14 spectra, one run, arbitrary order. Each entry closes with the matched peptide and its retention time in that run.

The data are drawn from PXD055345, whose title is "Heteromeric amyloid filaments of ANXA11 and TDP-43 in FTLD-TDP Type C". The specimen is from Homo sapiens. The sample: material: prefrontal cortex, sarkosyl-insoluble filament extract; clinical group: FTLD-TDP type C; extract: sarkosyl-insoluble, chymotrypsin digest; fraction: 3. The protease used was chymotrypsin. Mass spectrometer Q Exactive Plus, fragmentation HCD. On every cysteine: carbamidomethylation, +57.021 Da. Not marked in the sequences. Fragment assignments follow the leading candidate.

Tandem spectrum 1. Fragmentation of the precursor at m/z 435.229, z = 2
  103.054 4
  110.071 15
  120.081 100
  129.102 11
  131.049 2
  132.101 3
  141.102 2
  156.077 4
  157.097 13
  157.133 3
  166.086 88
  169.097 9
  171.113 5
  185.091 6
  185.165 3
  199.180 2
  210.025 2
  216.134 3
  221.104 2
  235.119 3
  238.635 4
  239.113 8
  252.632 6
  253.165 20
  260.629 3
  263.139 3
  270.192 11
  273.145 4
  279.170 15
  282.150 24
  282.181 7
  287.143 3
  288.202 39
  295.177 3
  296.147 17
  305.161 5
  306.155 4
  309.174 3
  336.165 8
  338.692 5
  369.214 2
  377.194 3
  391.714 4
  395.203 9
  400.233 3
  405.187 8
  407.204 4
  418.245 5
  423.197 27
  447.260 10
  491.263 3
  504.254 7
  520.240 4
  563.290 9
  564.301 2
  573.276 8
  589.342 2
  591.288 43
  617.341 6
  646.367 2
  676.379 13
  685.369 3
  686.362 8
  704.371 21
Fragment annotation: 110.071 = immonium H, 120.081 = immonium F, 141.102 = internal-PA-CO, 157.097 = a2, 166.086 = y1, 169.097 = internal-PA, 185.091 = b2, 221.104 = internal-TH-H2O, 235.119 = internal-HP, 239.113 = internal-TH, 260.629 = b5++, 279.170 = y2, 282.181 = internal-PAL, 287.143 = b6-H2O++, 296.147 = b6++, 306.155 = internal-HPA, 336.165 = internal-PTH, 391.714 = y7++, 395.203 = a4, 405.187 = b4-H2O, 407.204 = internal-THPA, 423.197 = b4, 447.260 = y4, 504.254 = internal-PTHPA, 563.290 = a6, 573.276 = b6-H2O, 591.288 = b6, 617.341 = internal-PTHPAL, 676.379 = a7, 685.369 = y6, 686.362 = b7-H2O, 704.371 = b7
Peptide call: SPTHPALF
Probability correct: 99%
Elution time: 56.1 minutes

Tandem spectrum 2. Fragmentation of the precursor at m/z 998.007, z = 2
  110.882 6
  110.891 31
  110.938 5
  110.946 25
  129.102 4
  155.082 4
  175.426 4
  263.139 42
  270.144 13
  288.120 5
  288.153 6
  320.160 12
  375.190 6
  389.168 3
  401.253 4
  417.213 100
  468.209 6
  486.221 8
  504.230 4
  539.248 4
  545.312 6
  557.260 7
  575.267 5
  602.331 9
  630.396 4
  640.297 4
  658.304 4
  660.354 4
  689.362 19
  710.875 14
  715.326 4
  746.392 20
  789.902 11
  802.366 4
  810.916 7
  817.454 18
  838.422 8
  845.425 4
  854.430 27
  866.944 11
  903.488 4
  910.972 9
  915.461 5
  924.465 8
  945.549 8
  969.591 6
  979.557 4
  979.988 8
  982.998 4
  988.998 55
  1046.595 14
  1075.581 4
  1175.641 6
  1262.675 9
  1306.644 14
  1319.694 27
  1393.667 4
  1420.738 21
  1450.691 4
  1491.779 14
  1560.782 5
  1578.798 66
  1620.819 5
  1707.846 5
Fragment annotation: 155.082 = internal-PG, 263.139 = y2, 270.144 = b3-H2O, 288.120 = internal-SEA, 288.153 = b3, 320.160 = y3, 375.190 = b4, 389.168 = internal-SEAT, 401.253 = internal-KKSG, 417.213 = y4, 486.221 = b5-H2O, 504.230 = b5, 545.312 = y5, 557.260 = b6-H2O, 575.267 = b6, 602.331 = y6, 658.304 = b7-H2O, 660.354 = y13++, 689.362 = y7, 710.875 = y14++, 715.326 = b8-H2O, 746.392 = y15++, 789.902 = b16++, 802.366 = b9-H2O, 810.916 = y16++, 817.454 = y8, 838.422 = b17++, 845.425 = y17-H2O++, 854.430 = y17++, 866.944 = b18++, 910.972 = y18++, 915.461 = b19++, 945.549 = y9, 988.998 = parent-H2O++, 1046.595 = y10, 1175.641 = y11, 1262.675 = y12, 1306.644 = b13, 1319.694 = y13, 1393.667 = b14, 1420.738 = y14, 1450.691 = b15, 1491.779 = y15, 1560.782 = b16-H2O, 1578.798 = b16, 1620.819 = y16, 1707.846 = y17
Peptide call: SSISEATGSETKKSGKPGPF
Probability correct: 99%
Elution time: 35.4 minutes

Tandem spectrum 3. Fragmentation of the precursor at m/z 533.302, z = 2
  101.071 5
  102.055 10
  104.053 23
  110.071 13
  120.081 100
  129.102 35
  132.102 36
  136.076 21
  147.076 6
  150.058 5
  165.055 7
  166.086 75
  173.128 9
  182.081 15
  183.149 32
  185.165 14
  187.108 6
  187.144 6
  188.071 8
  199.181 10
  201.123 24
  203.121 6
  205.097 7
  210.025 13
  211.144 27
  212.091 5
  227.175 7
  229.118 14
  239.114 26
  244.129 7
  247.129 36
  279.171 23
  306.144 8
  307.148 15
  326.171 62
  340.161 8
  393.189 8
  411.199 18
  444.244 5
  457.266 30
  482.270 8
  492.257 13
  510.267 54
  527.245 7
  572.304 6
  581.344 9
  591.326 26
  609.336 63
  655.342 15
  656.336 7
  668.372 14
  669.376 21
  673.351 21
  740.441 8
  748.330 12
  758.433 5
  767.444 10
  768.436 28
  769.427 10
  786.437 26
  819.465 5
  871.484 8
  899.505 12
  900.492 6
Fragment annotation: 110.071 = immonium H, 132.102 = y1, 229.118 = y2-H2O, 239.114 = b2, 247.129 = y2, 326.171 = internal-PLD, 340.161 = b3, 393.189 = b4-H2O, 411.199 = b4, 457.266 = y4, 482.270 = a5, 492.257 = b5-H2O, 510.267 = b5, 581.344 = a6, 591.326 = b6-H2O, 609.336 = b6, 819.465 = b8
Peptide call: THTAVVPLDL
Probability correct: 99%
Elution time: 84.6 minutes

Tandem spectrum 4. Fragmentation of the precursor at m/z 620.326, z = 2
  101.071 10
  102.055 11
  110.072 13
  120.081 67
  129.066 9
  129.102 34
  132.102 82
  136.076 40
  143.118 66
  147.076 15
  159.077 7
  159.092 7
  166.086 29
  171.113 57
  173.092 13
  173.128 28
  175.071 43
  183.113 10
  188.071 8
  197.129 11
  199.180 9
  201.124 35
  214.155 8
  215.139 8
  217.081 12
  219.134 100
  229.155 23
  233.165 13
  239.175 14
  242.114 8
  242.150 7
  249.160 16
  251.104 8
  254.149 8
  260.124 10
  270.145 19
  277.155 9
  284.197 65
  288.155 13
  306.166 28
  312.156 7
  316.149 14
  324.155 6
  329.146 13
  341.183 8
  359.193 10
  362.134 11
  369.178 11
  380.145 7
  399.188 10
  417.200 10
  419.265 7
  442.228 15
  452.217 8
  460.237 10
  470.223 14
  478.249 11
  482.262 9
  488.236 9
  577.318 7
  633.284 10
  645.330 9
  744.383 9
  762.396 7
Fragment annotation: 102.055 = immonium E, 132.102 = y1, 136.076 = immonium Y, 143.118 = a2, 147.076 = internal-SS-CO, 159.077 = internal-AS, 171.113 = b2, 173.092 = internal-TA, 175.071 = internal-SS, 201.124 = y2-H2O, 217.081 = internal-SE, 219.134 = y2, 242.114 = internal-TAS-H2O, 249.160 = internal-LY-CO, 251.104 = internal-YS, 260.124 = internal-TAS, 277.155 = internal-LY, 284.197 = b3, 288.155 = y3-H2O, 306.166 = y3, 316.149 = internal-SEV, 359.193 = y4-H2O, 362.134 = internal-YSE-H2O, 380.145 = internal-YSE, 417.200 = internal-SEVT, 460.237 = y5-H2O, 478.249 = y5, 577.318 = y6, 645.330 = b6-H2O, 762.396 = b7
Peptide call: GLLYSEVTASSL
Probability correct: 99%
Elution time: 93.9 minutes

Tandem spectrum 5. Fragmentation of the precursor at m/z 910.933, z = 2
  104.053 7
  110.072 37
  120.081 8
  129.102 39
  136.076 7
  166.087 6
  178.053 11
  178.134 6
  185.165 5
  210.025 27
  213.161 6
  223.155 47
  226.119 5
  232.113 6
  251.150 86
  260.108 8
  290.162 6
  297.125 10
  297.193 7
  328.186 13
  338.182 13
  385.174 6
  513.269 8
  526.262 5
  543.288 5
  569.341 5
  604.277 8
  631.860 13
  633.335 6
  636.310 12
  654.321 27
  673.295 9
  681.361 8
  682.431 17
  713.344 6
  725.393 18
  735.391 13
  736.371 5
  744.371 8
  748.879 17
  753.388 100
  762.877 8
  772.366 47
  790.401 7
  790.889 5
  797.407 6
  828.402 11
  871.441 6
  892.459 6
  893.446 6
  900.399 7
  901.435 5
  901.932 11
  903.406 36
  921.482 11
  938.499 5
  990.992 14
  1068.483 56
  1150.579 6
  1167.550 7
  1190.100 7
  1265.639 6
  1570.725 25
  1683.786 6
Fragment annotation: 104.053 = immonium M, 110.072 = immonium H, 120.081 = immonium F, 166.087 = y1, 223.155 = a2, 232.113 = internal-CV-CO, 251.150 = b2, 260.108 = internal-CV, 297.125 = y2, 297.193 = internal-PAK, 338.182 = b3, 513.269 = internal-PAKTD, 526.262 = b5, 633.335 = b12++, 636.310 = b6-H2O, 654.321 = b6, 673.295 = internal-PAKTDC, 713.344 = b13++, 725.393 = a7, 736.371 = b7-NH3, 753.388 = b7, 762.877 = b14++, 828.402 = b15++, 900.399 = y7, 901.932 = parent-H2O++, 921.482 = b9, 1068.483 = y9, 1167.550 = y10, 1265.639 = b12, 1570.725 = y14
Peptide call: HLSTSQVPAKTDCVMF
Probability correct: 90%
Elution time: 64.2 minutes

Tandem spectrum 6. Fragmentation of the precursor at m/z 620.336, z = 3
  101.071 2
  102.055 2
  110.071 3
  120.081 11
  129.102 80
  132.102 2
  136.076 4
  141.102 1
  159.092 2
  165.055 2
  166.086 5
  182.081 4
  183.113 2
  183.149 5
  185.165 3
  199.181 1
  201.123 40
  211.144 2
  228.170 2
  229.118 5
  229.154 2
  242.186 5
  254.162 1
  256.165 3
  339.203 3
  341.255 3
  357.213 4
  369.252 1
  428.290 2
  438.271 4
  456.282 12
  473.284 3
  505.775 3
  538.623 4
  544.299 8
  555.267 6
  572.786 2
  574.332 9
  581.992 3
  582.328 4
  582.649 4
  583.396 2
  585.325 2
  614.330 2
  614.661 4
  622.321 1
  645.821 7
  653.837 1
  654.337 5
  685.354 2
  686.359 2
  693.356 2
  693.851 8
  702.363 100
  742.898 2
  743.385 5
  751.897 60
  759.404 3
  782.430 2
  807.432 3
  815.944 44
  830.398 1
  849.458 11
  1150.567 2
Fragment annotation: 101.071 = immonium Q, 120.081 = immonium F, 132.102 = y1, 159.092 = immonium W, 201.123 = a2, 228.170 = internal-KV, 229.118 = b2, 242.186 = internal-LK, 254.162 = internal-PR, 339.203 = b3-H2O, 341.255 = internal-LKV, 357.213 = b3, 428.290 = a4, 438.271 = b4-H2O, 456.282 = b4, 473.284 = y4, 505.775 = b8++, 544.299 = y13+++, 555.267 = internal-PRWD, 574.332 = y5, 581.992 = y14+++, 582.328 = y14+++ isotope, 614.330 = parent-H2O+++, 614.661 = parent-NH3+++, 653.837 = y10++, 693.356 = y11-H2O++, 702.363 = y11++, 742.898 = y12-H2O++, 743.385 = y12-NH3++, 751.897 = y12++, 807.432 = y13-NH3++, 815.944 = y13++, 830.398 = internal-PRWDFQ, 849.458 = y7, 1150.567 = y9
Peptide call: DLKVPRWDFQTGRQL
Probability correct: 99%
Elution time: 88.2 minutes

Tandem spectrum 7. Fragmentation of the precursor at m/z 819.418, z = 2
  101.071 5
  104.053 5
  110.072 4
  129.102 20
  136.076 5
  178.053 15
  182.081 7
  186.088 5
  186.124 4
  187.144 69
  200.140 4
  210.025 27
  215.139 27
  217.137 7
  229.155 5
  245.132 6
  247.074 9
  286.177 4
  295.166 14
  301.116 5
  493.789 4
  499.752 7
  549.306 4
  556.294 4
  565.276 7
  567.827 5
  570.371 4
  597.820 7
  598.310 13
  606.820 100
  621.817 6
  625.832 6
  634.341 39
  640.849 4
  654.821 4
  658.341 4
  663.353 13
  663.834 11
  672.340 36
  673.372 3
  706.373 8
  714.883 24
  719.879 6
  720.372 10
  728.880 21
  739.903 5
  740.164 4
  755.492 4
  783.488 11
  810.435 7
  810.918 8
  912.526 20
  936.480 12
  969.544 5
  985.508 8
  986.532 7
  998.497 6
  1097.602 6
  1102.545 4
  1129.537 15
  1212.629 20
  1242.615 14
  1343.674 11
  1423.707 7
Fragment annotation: 101.071 = immonium Q, 104.053 = immonium M, 136.076 = immonium Y, 182.081 = y1, 186.088 = internal-GQ, 187.144 = a2, 200.140 = internal-AK, 215.139 = b2, 217.137 = internal-ML-CO, 245.132 = internal-ML, 247.074 = internal-DM, 286.177 = b3, 295.166 = y2, 301.116 = internal-GQD, 549.306 = b10++, 570.371 = b5, 597.820 = b11-H2O++, 598.310 = b11-NH3++, 606.820 = b11++, 672.340 = b12++, 719.879 = b13-H2O++, 720.372 = b13-NH3++, 728.880 = b13++, 755.492 = a7, 783.488 = b7, 912.526 = b8, 969.544 = b9, 1097.602 = b10, 1212.629 = b11, 1343.674 = b12, 1423.707 = y12
Peptide call: TIAKRNVEGQDMLY
Probability correct: 99%
Elution time: 46.7 minutes

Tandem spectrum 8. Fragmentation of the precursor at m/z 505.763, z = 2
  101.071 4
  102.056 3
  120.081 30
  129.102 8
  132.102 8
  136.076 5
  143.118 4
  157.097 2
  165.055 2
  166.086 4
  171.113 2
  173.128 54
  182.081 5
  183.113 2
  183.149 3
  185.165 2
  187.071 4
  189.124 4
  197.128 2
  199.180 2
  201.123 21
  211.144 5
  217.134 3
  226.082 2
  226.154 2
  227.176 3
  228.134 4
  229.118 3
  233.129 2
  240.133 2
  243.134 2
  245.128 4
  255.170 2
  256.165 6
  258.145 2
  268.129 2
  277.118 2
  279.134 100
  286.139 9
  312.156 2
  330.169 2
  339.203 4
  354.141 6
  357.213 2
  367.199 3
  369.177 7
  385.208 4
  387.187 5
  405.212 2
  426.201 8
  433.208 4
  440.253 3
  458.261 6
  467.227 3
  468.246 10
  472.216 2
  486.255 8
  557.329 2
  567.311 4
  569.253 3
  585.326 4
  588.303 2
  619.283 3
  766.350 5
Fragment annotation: 102.056 = immonium E, 120.081 = immonium F, 129.102 = internal-GV-CO, 136.076 = immonium Y, 157.097 = internal-GV, 173.128 = a2, 182.081 = y1, 183.113 = b2-H2O, 187.071 = internal-EG, 201.123 = b2, 217.134 = internal-FP-CO, 243.134 = internal-LE, 245.128 = internal-FP, 256.165 = internal-GVV, 268.129 = internal-EGV-H2O, 279.134 = y2, 286.139 = internal-EGV, 312.156 = b3-H2O, 330.169 = b3, 369.177 = b4-H2O, 385.208 = internal-EGVV, 387.187 = b4, 426.201 = y3, 458.261 = a5, 468.246 = b5-H2O, 486.255 = b5, 557.329 = a6, 567.311 = b6-H2O, 585.326 = b6
Peptide call: SLEGVVFPY
Probability correct: 99%
Elution time: 97.0 minutes

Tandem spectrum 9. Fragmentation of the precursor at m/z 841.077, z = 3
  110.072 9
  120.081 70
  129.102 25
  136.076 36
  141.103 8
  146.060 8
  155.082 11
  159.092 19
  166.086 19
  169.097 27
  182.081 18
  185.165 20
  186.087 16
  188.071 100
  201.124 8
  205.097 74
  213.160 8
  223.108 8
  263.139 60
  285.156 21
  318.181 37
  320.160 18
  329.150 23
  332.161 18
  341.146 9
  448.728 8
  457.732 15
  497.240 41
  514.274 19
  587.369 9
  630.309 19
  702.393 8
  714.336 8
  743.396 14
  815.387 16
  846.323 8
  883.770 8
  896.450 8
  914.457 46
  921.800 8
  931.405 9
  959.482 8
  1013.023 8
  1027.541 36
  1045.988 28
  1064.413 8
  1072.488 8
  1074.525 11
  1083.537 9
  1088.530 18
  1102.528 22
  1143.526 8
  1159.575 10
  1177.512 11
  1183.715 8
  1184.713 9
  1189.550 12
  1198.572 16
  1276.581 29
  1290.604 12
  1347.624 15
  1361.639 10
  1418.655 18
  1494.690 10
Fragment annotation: 120.081 = immonium F, 159.092 = immonium W, 185.165 = internal-VI-CO, 186.087 = b2, 201.124 = internal-TV, 205.097 = y1, 213.160 = internal-VI, 263.139 = b5-NH3++, 285.156 = b3, 318.181 = y2, 448.728 = b9-H2O++, 457.732 = b9++, 514.274 = b10++, 587.369 = y4, 702.393 = y5, 714.336 = b7, 815.387 = b8, 896.450 = b9-H2O, 914.457 = b9, 1027.541 = b10, 1045.988 = b19++, 1074.525 = y8, 1102.528 = b20++, 1159.575 = y20-H2O++, 1189.550 = y9, 1276.581 = y10, 1347.624 = y11, 1494.690 = y12
Peptide call: NAVKEGDTVIFASDDEQDRILW
Probability correct: 99%
Elution time: 94.0 minutes

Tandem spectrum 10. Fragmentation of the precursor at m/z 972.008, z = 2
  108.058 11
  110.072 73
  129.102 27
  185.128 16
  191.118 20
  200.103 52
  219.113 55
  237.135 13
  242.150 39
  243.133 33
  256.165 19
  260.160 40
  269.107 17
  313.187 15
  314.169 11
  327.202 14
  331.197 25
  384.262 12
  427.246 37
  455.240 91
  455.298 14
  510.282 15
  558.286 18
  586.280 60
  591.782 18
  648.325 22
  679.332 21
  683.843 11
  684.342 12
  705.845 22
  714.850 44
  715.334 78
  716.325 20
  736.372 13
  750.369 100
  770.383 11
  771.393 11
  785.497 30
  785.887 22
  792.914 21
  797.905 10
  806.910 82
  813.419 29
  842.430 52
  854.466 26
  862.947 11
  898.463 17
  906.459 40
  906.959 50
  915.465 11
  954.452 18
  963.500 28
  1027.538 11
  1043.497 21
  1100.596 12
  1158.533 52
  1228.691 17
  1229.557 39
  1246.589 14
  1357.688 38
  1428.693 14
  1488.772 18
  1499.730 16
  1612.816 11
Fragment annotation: 110.072 = immonium H, 185.128 = internal-AI, 191.118 = a2, 200.103 = internal-AQ, 219.113 = b2, 237.135 = internal-VH, 242.150 = y2-H2O, 243.133 = y2-NH3, 256.165 = internal-AAI, 260.160 = y2, 269.107 = internal-HM, 313.187 = y3-H2O, 314.169 = y3-NH3, 327.202 = internal-AAIA, 331.197 = y3, 384.262 = internal-KAAI, 427.246 = a4, 455.240 = b4, 558.286 = a5, 586.280 = b5, 679.332 = b12++, 705.845 = b13-H2O++, 714.850 = b13++, 736.372 = y14-NH3++, 750.369 = b14++, 797.905 = b15-H2O++, 806.910 = b15++, 813.419 = y15++, 842.430 = b16++, 862.947 = y16++, 906.459 = b17++, 906.959 = b17++ isotope, 954.452 = b8-H2O, 963.500 = parent-NH3++, 1043.497 = b9, 1100.596 = y11, 1158.533 = b10, 1228.691 = y12, 1229.557 = b11, 1428.693 = b13, 1488.772 = y14, 1499.730 = b14, 1612.816 = b15
Peptide call: AFVHMEKEADAKAAIAQL
Probability correct: 99%
Elution time: 73.4 minutes

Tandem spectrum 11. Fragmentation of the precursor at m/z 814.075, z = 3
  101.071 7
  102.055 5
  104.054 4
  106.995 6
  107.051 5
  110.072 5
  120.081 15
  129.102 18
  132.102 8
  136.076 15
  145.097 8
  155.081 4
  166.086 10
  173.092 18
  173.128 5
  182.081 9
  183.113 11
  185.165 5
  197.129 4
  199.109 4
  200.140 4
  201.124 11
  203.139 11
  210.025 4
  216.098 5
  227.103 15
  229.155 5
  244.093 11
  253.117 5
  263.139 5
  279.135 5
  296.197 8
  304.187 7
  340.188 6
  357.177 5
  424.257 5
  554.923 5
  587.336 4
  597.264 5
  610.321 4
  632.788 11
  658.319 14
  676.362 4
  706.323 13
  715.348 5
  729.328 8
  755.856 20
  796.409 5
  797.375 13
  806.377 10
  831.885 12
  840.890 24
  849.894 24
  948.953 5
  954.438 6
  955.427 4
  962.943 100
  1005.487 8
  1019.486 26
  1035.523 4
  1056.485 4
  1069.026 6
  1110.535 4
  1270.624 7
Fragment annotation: 102.055 = immonium E, 110.072 = immonium H, 120.081 = immonium F, 132.102 = y1, 145.097 = internal-TA-CO, 155.081 = internal-TA-H2O, 173.092 = internal-TA, 173.128 = internal-VT-CO, 183.113 = internal-VT-H2O, 199.109 = internal-PE-CO, 201.124 = internal-VT, 203.139 = y2, 227.103 = internal-PE, 304.187 = y3, 340.188 = internal-PEI, 597.264 = b11++, 632.788 = b12++, 706.323 = b13++, 729.328 = b7, 755.856 = b14++, 797.375 = b15-H2O++, 806.377 = b15++, 840.890 = b16-H2O++, 849.894 = b16++, 954.438 = b18-NH3++, 955.427 = b9, 962.943 = b18++, 1019.486 = b19++, 1069.026 = b20++, 1110.535 = b21-H2O++
Peptide call: TGRNDANPETHAFVTSPEIVTAL
Probability correct: 99%
Elution time: 91.5 minutes

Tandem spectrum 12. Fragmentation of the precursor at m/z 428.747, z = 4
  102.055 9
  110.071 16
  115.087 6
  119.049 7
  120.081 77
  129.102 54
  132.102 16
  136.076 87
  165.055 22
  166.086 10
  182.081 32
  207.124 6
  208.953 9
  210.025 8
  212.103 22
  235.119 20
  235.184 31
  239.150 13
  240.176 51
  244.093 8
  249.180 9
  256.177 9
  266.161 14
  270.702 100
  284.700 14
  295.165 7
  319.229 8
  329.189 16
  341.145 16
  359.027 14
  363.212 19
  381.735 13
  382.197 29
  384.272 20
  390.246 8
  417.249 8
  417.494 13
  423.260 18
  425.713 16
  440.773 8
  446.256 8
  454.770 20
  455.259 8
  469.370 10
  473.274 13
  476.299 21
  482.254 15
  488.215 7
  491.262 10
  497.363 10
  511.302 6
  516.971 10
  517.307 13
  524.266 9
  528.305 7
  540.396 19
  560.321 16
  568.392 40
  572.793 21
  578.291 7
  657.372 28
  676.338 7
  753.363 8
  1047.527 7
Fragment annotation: 102.055 = immonium E, 110.071 = immonium H, 120.081 = b2-NH3++, 136.076 = immonium Y, 182.081 = y1, 207.124 = internal-PH-CO, 212.103 = internal-PN, 235.119 = internal-PH, 239.150 = b2-NH3, 240.176 = b4-H2O++, 244.093 = internal-NE, 249.180 = b4++, 256.177 = b2, 266.161 = internal-HK, 284.700 = b5++, 295.165 = y2, 329.189 = y5++, 341.145 = internal-PNE, 363.212 = internal-PHK, 381.735 = b7-NH3++, 382.197 = y9+++, 384.272 = b3, 390.246 = b7++, 423.260 = y3, 446.256 = b8-NH3++, 454.770 = b8++, 473.274 = b12+++, 476.299 = internal-PHKL, 488.215 = internal-PNEF, 524.266 = y8++, 528.305 = b9++, 540.396 = a5, 560.321 = y4, 568.392 = b5, 572.793 = y9++, 657.372 = y5, 1047.527 = y8
Peptide call: VRKLAPNEFPHKLY
Probability correct: 99%
Elution time: 51.1 minutes

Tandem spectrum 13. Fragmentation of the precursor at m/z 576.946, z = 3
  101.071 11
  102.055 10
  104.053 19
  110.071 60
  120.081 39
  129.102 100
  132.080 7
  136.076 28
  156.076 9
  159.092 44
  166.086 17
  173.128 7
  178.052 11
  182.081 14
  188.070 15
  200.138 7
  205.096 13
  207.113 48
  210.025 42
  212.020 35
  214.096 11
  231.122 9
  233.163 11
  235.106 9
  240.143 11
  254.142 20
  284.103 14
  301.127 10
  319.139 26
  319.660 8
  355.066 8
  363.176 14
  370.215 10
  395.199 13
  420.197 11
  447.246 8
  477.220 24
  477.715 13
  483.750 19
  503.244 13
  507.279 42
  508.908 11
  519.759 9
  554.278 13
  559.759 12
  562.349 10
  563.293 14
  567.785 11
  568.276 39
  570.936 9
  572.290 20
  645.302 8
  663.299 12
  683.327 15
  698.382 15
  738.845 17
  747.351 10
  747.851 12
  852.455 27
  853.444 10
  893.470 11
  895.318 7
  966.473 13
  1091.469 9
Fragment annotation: 101.071 = immonium Q, 104.053 = immonium M, 110.071 = immonium H, 136.076 = b2++, 159.092 = immonium W, 205.096 = y1, 254.142 = b4++, 319.660 = b5++, 363.176 = b6++, 370.215 = b3, 420.197 = b8++, 477.220 = b9++, 507.279 = b4, 568.276 = b11-H2O++, 570.936 = parent-H2O+++, 645.302 = y5-H2O, 663.299 = y5
Peptide call: RNVHMSGGNLSKQDW
Probability correct: 99%
Elution time: 36.6 minutes

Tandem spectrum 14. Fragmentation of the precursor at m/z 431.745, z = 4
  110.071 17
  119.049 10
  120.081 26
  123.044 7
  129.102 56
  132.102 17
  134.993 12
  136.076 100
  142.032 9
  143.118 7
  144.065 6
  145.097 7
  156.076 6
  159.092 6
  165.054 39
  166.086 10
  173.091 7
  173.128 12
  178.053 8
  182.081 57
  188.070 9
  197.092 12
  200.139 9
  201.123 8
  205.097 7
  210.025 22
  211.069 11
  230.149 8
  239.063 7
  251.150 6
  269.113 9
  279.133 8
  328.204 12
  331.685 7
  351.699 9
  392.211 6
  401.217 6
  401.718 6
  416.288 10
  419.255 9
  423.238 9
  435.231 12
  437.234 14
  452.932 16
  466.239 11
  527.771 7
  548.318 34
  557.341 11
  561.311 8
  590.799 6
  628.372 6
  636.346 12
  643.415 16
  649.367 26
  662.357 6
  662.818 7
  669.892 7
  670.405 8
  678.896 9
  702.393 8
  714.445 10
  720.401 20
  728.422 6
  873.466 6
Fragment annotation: 136.076 = immonium Y, 182.081 = y1, 230.149 = b2, 269.113 = y2, 401.718 = b7++, 419.255 = b11+++, 437.234 = b8++, 452.932 = b12+++, 628.372 = b11++, 669.892 = b12-H2O++, 678.896 = b12++, 720.401 = y6-H2O, 728.422 = b13++, 873.466 = b8
Peptide call: TKKVTEDALIRTVSY
Probability correct: 98%
Elution time: 58.8 minutes